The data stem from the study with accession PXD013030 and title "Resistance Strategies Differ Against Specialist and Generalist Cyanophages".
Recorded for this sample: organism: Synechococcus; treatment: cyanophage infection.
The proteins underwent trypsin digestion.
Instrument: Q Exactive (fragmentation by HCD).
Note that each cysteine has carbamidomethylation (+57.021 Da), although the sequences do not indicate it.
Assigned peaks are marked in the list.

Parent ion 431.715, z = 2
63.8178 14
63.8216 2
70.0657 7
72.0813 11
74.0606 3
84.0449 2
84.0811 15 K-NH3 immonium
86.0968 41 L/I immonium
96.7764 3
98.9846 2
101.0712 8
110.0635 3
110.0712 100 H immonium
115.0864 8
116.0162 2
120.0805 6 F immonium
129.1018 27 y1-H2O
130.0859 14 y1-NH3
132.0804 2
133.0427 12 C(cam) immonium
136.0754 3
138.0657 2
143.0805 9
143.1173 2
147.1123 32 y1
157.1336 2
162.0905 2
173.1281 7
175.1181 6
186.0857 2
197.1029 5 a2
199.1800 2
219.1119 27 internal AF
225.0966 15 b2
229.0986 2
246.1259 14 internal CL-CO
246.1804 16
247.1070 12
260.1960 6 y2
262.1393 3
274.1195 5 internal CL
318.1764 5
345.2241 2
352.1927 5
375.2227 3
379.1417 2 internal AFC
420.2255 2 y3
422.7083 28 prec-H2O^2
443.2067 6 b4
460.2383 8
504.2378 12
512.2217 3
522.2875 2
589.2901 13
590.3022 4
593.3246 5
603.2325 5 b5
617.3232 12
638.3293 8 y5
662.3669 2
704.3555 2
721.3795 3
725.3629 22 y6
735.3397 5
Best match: HSAFCLK (prob. 95%)
Chemical formula: C38H59N11O10S
Share of listed intensity explained: 64%
Backbone bonds with an ion: 5 of 6